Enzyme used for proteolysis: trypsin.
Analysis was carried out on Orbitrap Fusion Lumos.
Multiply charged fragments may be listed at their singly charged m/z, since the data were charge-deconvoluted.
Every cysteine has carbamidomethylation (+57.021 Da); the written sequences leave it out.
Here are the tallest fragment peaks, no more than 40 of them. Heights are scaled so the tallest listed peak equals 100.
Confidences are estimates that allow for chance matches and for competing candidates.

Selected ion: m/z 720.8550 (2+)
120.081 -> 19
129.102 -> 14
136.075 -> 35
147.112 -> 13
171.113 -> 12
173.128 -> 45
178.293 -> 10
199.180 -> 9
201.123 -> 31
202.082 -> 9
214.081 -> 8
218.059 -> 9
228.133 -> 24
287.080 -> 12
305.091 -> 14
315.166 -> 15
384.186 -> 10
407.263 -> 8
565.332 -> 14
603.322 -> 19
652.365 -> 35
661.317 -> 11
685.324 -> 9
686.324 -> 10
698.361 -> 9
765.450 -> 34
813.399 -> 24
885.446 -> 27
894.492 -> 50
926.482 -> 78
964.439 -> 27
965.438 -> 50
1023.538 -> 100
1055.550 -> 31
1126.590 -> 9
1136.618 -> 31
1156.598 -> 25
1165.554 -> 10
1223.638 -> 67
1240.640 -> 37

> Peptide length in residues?
The peptide has 13 residues.

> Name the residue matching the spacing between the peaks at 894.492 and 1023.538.
They sit 129.046 apart, and that matches glutamate (E) (residue mass 129.043).

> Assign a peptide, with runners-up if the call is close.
{"GCSLEELSSAIFK": "99%"}

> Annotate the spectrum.
147.112 -> y(1), 407.263 -> y(3), 565.332 -> y(5), 652.365 -> y(6), 765.450 -> y(7), 894.492 -> y(8), 1023.538 -> y(9), 1136.618 -> y(10), 218.059 -> b(2), 305.091 -> b(3), 129.102 -> y(1)-H2O, 603.322 -> y(11)-H2O++, 287.080 -> b(3)-H2O, 173.128 -> int SL-CO, 201.123 -> int SL, 120.081 -> F immonium